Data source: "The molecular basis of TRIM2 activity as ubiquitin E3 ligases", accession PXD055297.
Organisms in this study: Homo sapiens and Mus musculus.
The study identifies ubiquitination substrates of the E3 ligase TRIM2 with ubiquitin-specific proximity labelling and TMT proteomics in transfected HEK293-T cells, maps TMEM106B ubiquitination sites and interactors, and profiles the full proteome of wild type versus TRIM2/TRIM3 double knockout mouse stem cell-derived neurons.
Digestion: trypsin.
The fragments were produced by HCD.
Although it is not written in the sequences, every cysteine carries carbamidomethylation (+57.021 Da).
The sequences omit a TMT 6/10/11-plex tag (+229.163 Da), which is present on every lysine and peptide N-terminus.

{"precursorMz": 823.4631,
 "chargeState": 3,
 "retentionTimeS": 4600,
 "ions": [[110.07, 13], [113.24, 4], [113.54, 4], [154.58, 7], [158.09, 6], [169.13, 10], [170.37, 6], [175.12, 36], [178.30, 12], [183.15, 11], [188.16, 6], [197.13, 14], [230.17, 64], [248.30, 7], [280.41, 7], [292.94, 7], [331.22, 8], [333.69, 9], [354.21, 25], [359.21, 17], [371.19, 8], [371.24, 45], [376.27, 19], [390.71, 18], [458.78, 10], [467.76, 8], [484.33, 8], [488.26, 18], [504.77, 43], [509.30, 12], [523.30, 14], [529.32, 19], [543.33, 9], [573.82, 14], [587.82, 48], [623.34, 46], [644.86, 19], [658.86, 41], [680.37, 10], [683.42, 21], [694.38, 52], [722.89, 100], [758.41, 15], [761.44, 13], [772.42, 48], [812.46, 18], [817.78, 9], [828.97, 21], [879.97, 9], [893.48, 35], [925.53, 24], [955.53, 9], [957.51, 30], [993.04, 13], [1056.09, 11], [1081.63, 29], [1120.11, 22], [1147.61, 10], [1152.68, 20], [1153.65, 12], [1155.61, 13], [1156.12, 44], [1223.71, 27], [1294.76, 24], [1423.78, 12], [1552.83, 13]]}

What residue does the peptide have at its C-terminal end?
Arginine [R].

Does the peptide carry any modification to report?
Modifications to report: none.

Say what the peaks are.
175.12 y1, 371.24 y3, 484.33 y4, 683.42 y6, 812.46 y7, 925.53 y8, 1081.63 y10, 1152.68 y11, 1223.71 y12, 1294.76 y13, 1423.78 y14, 1552.83 y15, 955.53 y16++, 359.21 b1, 488.26 b2, 458.78 b4++, 523.30 b5++, 587.82 b6++, 623.34 b7++, 658.86 b8++, 694.38 b9++, 722.89 b10++, 772.42 b11++, 828.97 b12++, 893.48 b13++, 957.51 b14++, 993.04 b15++, 158.09 y1-NH3, 354.21 y3-NH3, 331.22 a1, 817.78 precursor-NH3+++, 169.13 internal-PV-CO, 197.13 internal-PV, 371.19 internal-LEQ, 230.17 intact tag

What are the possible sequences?
EEAKEEAAAGVLEQAIPVR
Assignment confidence: confident
Competing matches: none in contention

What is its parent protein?
Exosome complex component 10 (Exosc10, P56960, Mus musculus), residues 752 to 770.

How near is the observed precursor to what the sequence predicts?
The theoretical m/z is 823.4635, which gives an error of -0.5 ppm.

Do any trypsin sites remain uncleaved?
1 left uncut: after K4.